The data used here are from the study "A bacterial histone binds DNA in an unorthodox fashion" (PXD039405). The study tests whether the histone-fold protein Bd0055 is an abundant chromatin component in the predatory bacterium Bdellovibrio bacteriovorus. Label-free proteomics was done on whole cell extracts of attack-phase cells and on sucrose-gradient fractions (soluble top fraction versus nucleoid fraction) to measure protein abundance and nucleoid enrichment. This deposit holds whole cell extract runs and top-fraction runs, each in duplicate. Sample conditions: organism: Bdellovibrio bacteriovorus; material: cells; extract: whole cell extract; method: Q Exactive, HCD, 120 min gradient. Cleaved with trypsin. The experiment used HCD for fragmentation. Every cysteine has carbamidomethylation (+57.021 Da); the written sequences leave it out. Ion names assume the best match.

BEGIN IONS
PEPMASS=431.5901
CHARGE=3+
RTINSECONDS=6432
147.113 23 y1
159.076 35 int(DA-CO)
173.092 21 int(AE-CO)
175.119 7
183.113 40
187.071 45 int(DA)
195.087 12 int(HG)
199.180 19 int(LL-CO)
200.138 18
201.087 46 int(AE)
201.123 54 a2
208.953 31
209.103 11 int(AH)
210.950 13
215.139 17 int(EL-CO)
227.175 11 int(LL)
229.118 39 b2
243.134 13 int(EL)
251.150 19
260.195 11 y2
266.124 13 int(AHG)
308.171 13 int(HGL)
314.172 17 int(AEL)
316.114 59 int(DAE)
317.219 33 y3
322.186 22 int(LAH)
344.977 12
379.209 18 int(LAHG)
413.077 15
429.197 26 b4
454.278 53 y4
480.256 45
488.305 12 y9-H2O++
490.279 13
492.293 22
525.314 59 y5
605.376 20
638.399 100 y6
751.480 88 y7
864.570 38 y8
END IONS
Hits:
1) LDAELLLAHGLK - 0.99
Modifications: none
Intensity explained: 78%
Bonds covered: 9 of 11
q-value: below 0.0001
From protein: Release factor glutamine methyltransferase (prmC, A0A162GVE0)
Position in protein: 24-35
Protein's organism: Bdellovibrio bacteriovorus
Observed mass: 1291.748 Da
Residues whose order the peaks leave open: L1-D2, A3-E4